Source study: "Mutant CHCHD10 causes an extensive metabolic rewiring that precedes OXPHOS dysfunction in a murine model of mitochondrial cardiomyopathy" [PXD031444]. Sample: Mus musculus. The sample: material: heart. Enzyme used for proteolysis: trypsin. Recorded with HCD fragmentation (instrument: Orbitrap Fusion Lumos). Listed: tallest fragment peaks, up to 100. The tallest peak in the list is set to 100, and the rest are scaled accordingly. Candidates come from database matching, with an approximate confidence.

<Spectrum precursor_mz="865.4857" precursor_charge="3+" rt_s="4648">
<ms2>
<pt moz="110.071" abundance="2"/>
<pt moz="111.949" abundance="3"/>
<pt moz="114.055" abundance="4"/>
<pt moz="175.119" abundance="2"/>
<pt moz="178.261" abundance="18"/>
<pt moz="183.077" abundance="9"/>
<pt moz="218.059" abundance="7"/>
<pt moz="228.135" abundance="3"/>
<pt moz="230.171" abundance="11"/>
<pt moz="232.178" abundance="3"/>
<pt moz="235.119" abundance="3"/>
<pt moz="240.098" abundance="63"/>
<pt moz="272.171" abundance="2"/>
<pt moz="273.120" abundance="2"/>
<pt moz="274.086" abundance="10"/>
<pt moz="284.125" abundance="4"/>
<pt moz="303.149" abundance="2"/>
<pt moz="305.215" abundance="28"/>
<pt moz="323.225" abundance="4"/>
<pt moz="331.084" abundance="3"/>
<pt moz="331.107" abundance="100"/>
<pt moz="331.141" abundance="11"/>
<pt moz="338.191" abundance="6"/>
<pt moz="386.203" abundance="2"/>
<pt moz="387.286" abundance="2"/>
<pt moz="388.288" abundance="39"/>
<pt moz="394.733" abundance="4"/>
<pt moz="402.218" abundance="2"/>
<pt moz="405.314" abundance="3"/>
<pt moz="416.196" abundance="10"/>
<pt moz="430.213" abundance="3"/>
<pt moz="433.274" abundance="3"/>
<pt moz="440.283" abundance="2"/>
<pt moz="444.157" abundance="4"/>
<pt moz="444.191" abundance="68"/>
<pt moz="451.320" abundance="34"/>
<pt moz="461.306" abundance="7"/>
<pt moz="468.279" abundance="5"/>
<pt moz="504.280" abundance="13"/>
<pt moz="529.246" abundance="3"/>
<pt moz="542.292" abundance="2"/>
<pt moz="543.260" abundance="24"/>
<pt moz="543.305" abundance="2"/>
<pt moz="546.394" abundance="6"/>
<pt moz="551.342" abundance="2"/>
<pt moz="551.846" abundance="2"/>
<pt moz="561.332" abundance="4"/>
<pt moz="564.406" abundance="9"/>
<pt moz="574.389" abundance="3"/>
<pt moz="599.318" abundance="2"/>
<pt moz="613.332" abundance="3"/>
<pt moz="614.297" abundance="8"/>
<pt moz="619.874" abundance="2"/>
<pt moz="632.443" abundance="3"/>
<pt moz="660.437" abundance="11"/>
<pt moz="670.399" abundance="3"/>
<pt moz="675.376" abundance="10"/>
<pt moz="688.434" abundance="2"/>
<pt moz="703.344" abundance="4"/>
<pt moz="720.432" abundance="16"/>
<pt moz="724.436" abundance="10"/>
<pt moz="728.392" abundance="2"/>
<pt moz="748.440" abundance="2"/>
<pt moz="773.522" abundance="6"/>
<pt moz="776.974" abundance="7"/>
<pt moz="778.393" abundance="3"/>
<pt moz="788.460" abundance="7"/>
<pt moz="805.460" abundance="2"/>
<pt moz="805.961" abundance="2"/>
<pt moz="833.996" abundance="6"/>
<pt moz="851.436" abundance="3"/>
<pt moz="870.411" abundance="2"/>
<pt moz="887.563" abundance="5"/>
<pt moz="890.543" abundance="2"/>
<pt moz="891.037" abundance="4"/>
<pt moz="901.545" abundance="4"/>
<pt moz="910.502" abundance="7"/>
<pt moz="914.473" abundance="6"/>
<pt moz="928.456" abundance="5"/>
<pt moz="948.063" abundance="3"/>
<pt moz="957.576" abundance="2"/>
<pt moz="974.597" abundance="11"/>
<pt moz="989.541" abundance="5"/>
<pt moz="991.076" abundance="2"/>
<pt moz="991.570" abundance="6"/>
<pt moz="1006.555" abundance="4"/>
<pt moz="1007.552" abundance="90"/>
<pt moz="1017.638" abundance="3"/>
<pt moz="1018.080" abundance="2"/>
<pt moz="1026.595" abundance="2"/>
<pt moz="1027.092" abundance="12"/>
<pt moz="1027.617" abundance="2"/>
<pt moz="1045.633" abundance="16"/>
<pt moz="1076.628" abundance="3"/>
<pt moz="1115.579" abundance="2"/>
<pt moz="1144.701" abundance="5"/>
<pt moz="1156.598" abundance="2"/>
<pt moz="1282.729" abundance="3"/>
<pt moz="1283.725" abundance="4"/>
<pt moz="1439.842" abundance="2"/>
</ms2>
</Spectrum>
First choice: (+42.01)-AC(+57.02)GLVASNLNLK(+304.21)PGEC(+57.02)LK(+304.21) (confident, 99%)
Modified residues: acetylation on the N-terminus, carbamidomethylation on C2, a TMTpro tag on K12, carbamidomethylation on C16 and a TMTpro tag on K18 | Monoisotopic mass: 2593.4217 Da | Precursor mass error: +5.2 ppm | Share of listed intensity explained: 58% | Backbone bonds with an ion: 15 of 17 | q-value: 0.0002 | Protein's organism: Mus musculus | Measured neutral mass: 2593.435 Da | Residues the ladder does not order: S7-N8, G14-E15
Annotation: b1 = 114.055, internal C(+57.02)G = 218.059, internal NL = 228.135, internal ASN = 273.120, b2 = 274.086, internal PGE = 284.125, intact tag = 305.215, b3 = 331.107, internal ASNL = 386.203, a4 = 416.196, internal C(+57.02)GLV = 430.213, internal PGEC(+57.02) = 444.157, b4 = 444.191, y1 = 451.320, y6++ = 504.280, b5 = 543.260, y2-H2O = 546.394, y2 = 564.406, b6 = 614.297, internal NLK(+304.21) = 660.437, y7++ = 720.432, y3 = 724.436, internal LNLK(+304.21) = 773.522, y8++ = 776.974, y9++ = 833.996, y10++ = 890.543, y10++ isotope = 891.037, y5 = 910.502, b9 = 928.456, y6-H2O = 989.541, y12++ = 991.076, y6 = 1007.552, y13-NH3++ = 1018.080, y13++ = 1026.595, y7 = 1439.842